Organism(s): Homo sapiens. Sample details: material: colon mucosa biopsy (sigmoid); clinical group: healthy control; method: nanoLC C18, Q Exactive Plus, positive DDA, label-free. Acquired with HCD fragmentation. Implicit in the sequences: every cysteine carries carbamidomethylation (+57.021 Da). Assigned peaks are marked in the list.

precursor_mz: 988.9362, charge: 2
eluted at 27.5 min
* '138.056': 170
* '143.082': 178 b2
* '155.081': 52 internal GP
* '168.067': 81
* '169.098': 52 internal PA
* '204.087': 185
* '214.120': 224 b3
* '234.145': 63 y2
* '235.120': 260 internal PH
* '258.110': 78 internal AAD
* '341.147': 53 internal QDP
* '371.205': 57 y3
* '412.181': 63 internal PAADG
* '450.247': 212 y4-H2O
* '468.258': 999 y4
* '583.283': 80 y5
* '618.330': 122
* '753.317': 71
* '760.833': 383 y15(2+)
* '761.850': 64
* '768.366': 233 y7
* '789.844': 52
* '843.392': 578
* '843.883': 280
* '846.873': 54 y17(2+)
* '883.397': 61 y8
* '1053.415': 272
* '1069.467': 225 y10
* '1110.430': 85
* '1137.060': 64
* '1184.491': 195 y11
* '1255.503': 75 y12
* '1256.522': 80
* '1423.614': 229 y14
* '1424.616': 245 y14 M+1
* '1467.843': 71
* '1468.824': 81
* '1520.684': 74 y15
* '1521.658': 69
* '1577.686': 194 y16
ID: AAAADGPPAADGEDGQDPHSK
Probability correct: 0.99
Modifications: none
Theoretical neutral mass: 1975.8508 Da
Error: +3.6 ppm
Bond coverage: 15 of 20
Neutral mass: 1975.858 Da